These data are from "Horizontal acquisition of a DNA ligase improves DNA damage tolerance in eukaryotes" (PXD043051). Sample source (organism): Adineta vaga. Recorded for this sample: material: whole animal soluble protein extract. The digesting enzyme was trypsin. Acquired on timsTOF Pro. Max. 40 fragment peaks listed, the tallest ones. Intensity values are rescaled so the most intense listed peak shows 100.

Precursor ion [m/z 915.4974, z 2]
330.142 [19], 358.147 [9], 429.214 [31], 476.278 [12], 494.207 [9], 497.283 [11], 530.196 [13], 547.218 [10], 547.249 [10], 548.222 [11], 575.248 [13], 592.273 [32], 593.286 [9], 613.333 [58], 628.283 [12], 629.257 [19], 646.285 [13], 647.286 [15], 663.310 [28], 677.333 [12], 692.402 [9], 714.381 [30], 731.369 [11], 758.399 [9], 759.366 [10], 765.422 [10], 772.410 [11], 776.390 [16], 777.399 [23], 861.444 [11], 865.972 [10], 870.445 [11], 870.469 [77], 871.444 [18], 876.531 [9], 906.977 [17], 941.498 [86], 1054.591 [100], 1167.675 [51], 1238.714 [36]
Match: VSNQYAILAGVTHLSEK
Posterior probability: 99%
Theoretical neutral mass: 1828.9683 Da
Matched intensity: 60%
Bonds covered: 8 of 16
Observed mass: 1828.980 Da
Order not fixed by the main ion series: V1-N3, L8-A9, G10-V11, H13-K17
Assigned peaks: internal-SNQ = 330.14, b4 = 429.21, b5-NH3 = 575.25, b5 = 592.27, y5 = 613.33, b6-NH3 = 646.29, b6 = 663.31, y6 = 714.38, b7-NH3 = 759.37, y14^2 = 765.42, b7 = 776.39, y8 = 870.47, prec-NH3^2 = 906.98, y10 = 1054.59, y11 = 1167.68, y12 = 1238.71